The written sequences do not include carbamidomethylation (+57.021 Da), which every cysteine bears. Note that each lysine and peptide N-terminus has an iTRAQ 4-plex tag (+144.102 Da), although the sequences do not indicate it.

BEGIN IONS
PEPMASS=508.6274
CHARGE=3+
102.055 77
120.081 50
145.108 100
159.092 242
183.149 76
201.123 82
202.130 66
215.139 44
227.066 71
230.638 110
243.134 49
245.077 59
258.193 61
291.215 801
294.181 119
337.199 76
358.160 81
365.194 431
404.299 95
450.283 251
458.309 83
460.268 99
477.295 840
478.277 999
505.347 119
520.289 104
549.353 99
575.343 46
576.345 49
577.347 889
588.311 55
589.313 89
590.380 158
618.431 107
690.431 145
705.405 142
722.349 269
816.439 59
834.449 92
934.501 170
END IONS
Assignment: GYIVIEDLWK
Match confidence: confident
Theoretical neutral mass: 1522.8639 Da
Precursor mass error: -2.3 ppm
Intensity explained: 81%
Backbone bonds with an ion: 9 of 9
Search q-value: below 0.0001
Order not fixed by the main ion series: none
Ion assignments:
  291.215 y1+
  477.295 y2+
  590.380 y3+
  705.405 y4+
  834.449 y5+
  202.130 b1+
  365.194 b2+
  478.277 b3+
  577.347 b4+
  690.431 b5+
  934.501 b7+
  230.638 y2-NH3++
  816.439 y5-H2O+
  460.268 b3-H2O+
  337.199 a2+
  450.283 a3+
  549.353 a4+
  215.139 internal IE-CO
  227.066 internal ED-H2O
  243.134 internal IE
  245.077 internal ED
  358.160 internal IED
  102.055 imm. E
  159.092 imm. W
  145.108 whole tag

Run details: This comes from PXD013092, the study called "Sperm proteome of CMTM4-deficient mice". The sample analysed here came from Mus musculus. Proteins were subjected to digestion with trypsin. What were the spectra measured on? Q Exactive.